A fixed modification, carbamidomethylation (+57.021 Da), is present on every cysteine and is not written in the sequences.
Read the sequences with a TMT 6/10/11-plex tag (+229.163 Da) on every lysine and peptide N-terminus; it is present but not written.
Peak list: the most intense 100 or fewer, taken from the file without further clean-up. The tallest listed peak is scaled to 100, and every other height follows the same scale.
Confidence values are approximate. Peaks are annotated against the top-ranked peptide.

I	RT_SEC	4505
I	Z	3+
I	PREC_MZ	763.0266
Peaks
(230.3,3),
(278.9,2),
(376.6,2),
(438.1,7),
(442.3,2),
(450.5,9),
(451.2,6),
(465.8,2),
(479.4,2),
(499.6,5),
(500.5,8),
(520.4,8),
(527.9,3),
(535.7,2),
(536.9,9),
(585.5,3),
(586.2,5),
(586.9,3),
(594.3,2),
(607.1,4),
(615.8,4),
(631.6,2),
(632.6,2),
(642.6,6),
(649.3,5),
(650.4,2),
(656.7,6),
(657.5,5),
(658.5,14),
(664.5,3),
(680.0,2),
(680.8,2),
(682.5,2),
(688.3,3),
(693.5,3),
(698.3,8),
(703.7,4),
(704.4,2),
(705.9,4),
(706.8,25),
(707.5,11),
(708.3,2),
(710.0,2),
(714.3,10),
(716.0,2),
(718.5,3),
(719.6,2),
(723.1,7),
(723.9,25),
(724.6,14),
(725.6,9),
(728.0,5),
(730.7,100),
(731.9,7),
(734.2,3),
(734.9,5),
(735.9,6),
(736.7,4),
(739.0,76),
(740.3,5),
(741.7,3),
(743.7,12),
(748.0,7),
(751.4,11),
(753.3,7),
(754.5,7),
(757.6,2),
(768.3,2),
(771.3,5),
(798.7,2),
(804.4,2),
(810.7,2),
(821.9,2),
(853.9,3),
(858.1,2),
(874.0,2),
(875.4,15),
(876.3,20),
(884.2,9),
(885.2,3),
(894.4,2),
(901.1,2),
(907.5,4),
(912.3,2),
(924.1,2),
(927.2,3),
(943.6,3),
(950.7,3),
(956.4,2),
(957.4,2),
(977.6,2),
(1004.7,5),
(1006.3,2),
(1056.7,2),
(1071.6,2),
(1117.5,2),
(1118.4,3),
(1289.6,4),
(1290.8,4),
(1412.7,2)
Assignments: 520.4: y(3), 649.3: y(4), 875.4: y(6), 1117.5: y(8), 1289.6: y(10), 1412.7: b(11), 884.2: b(14)^2, 956.4: b(16)^2, 874.0: y(15)-H3PO4^2, 714.3: b(5)-H3PO4, 450.5: b(7)-H3PO4^2, 957.4: b(8)-H3PO4, 479.4: b(8)-H3PO4^2, 536.9: b(9)-H3PO4^2, 907.5: b(16)-H3PO4^2, 698.3: b(11)-NH3^2 or b(11)-H2O^2, 706.8: b(11)^2 or b(12)-H3PO4^2, 730.7: precursor-H3PO4^3, 650.4: y(4)+i, 1290.8: y(10)+i
Proposed peptide: GRAS[+79.9663]MADGDLEPEEGSK
Est. probability: 0.99
PTMs: phosphorylation on S4; Share of listed intensity explained: 34%; Backbone bonds with an ion: 6 of 16; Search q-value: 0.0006; Protein: Tau-tubulin kinase 1 (Ttbk1, Q6PCN3); Taxon: Mus musculus; Order not shown by the fragments: G1-D7, G8-D9, L10-E11, P12-E13, G15-S16

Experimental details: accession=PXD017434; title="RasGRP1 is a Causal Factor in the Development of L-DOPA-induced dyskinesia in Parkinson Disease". Species sampled: Mus musculus. Recorded for this sample: material: striatum; treatment: L-DOPA; extract: phosphopeptide enrichment (Fe-NTA). Enzyme: trypsin. Recorded with CID fragmentation (instrument: Orbitrap Fusion). MS2 resolution: low (0.5 m/z tolerance).